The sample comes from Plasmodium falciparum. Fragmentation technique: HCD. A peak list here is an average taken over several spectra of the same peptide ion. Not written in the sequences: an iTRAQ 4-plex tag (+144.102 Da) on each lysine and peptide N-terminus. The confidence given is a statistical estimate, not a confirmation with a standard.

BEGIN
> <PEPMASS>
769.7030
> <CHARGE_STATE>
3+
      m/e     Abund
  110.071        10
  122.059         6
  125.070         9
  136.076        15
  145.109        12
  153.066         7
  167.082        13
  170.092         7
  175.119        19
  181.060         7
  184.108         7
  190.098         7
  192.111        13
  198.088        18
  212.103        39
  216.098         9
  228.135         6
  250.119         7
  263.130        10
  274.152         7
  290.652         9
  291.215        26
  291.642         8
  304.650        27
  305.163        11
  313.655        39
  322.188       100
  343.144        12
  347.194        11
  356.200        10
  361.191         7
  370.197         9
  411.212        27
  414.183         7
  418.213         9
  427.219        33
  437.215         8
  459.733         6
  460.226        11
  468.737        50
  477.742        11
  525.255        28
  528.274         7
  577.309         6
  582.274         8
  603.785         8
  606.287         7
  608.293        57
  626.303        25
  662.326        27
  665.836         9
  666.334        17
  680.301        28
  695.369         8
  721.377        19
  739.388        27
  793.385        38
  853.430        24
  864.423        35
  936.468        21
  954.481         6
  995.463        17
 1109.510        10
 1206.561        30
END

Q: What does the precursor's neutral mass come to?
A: 2306.087 Da. Working: subtract the proton mass 1.00728 from the m/z, then multiply by 3.

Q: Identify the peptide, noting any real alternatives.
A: EHNTLNTFPNMALNEDFR (prob. 99%)

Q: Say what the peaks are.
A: 110.071 [immonium H], 145.109 [cleaved tag], 175.119 [y1], 184.108 [int PN-CO], 198.088 [int NT-H2O], 212.103 [int PN], 216.098 [int NT], 228.135 [int LN], 263.130 [b3(2+)], 274.152 [b1], 304.650 [b4-H2O(2+)], 305.163 [y2-NH3], 313.655 [b4(2+)], 322.188 [y2], 343.144 [int PNM], 361.191 [b5-H2O(2+)], 370.197 [b5(2+)], 411.212 [b2], 414.183 [int PNMA], 418.213 [b6-H2O(2+)], 427.219 [b6(2+)], 437.215 [y3], 460.226 [int NTFP], 468.737 [b7-H2O(2+)], 477.742 [b7(2+)], 525.255 [b3], 603.785 [y10(2+)], 608.293 [b4-H2O], 626.303 [b4], 680.301 [y5], 721.377 [b5-H2O], 739.388 [b5], 793.385 [y6], 853.430 [b6], 864.423 [y7], 936.468 [b7-H2O], 954.481 [b7], 995.463 [y8], 1109.510 [y9], 1206.561 [y10]

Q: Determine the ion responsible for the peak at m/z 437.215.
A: That peak, m/z 437.215, is y3: the last 3 residues (DFR), charge 1+.

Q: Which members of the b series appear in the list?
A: b1, b2, b3, b4, b5, b6 and b7.

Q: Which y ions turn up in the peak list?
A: y1, y2, y3, y5, y6, y7, y8, y9 and y10.